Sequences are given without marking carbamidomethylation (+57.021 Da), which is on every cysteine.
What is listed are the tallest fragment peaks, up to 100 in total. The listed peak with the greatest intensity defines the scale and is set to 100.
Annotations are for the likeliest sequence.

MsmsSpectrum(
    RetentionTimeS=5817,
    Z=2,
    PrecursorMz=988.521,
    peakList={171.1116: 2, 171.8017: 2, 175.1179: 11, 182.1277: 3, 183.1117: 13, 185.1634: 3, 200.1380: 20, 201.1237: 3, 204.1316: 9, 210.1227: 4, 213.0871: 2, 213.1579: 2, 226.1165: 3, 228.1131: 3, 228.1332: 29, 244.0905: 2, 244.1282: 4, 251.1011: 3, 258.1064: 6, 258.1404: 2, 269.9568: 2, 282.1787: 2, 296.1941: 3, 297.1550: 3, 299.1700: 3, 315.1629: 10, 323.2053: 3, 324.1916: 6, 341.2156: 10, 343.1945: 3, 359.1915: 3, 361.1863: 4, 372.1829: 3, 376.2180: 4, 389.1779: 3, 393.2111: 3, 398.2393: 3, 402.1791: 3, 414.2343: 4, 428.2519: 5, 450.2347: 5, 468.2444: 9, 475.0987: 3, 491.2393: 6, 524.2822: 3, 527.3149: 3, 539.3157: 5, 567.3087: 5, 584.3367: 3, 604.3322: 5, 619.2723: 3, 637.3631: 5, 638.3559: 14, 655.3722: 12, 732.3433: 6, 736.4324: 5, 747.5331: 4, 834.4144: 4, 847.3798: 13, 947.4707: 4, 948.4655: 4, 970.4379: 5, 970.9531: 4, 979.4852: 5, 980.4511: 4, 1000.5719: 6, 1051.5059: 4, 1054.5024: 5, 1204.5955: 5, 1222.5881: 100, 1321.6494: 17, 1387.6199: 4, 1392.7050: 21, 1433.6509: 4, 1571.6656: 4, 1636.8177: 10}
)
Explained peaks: 204.1316: y2, 376.2180: y4, 491.2393: y5, 604.3322: y6, 834.4144: y8, 1054.5024: y10, 1222.5881: y12, 1321.6494: y13, 1392.7050: y14, 228.1332: b2, 341.2156: b3, 428.2519: b4, 584.3367: b6, 655.3722: b7, 359.1915: y4-17, 979.4852: y9-18, 980.4511: y9-17, 1204.5955: y12-18, 210.1227: b2-18, 323.2053: b3-18, 324.1916: b3-17, 468.2444: b5-17, 567.3087: b6-17, 637.3631: b7-18, 638.3559: b7-17, 736.4324: b8-18, 200.1380: a2, 171.1116: int VA, 183.1117: int LS-18, 185.1634: int VL-28, 201.1237: int LS, 213.1579: int VL, 226.1165: int PAG, 244.1282: int SGV, 315.1629: int SGVA, 389.1779: int PAGY, 619.2723: int PAGYTE
Peptide: QVLSGVAVPAGYTEIDATGK
Assignment confidence: 99%
Competing matches: none
Elemental formula: C87H142N22O30 | Calculated mass: 1975.0262 Da | Matched intensity: 69% | Bond coverage: 12 of 19 | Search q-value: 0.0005 | Order not fixed by the main ion series: Q1-V2, G5-V6, P9-A10, G11-Y12, T13-E14, A17-T18, G19-K20

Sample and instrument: Protein digestion was performed with trypsin. Run on Q Exactive, fragmented with HCD.